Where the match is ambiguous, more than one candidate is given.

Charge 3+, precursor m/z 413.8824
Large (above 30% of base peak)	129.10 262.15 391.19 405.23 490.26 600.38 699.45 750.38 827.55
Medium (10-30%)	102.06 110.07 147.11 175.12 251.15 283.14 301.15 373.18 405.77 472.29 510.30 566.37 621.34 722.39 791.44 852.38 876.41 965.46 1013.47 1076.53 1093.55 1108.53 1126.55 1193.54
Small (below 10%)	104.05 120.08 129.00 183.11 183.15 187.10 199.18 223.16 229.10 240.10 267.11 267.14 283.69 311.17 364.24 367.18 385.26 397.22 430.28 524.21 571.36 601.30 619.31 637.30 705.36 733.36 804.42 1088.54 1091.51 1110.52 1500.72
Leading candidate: LLHEQEVESR 99%
Theoretical neutral mass: 1238.6255 Da | Precursor error: -0.1 ppm | Matched intensity: 49% | Cleavages seen: 8 of 9 | From protein: RAB6-interacting golgin (GORAB, Q5T7V8) | Residues: 292-301 | Organism: Homo sapiens | Residues whose order the peaks leave open: E4-Q5
Matched peaks: 391.19 [y3], 262.15 [y2], 750.38 [b6], 490.26 [y4], 102.06 [immonium E], 175.12 [y1], 301.15 [y5-H2O^2], 1013.47 [y8], 373.18 [y3-H2O], 1108.53 [y9-H2O], 621.34 [b5], 251.15 [internal-LH], 110.07 [immonium H], 1126.55 [y9], 722.39 [a6], 876.41 [y7], 619.31 [y5], 364.24 [b3], 733.36 [b6-NH3], 267.11 [internal-HE], 311.17 [b5^2], 199.18 [a2], 367.18 [b6-NH3^2], 187.10 [y3-H2O^2], 524.21 [internal-HEQE], 223.16 [internal-LH-CO], 601.30 [y5-H2O]

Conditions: Source species: Homo sapiens. Recorded for this sample: strain: HCT116; material: cells; treatment: DSP crosslinking; extract: immunoprecipitation, on-bead tryptic digest. Enzyme used for proteolysis: trypsin. Recorded on Q Exactive Plus. Multiply charged fragments may be listed at their singly charged m/z, since the data were charge-deconvoluted.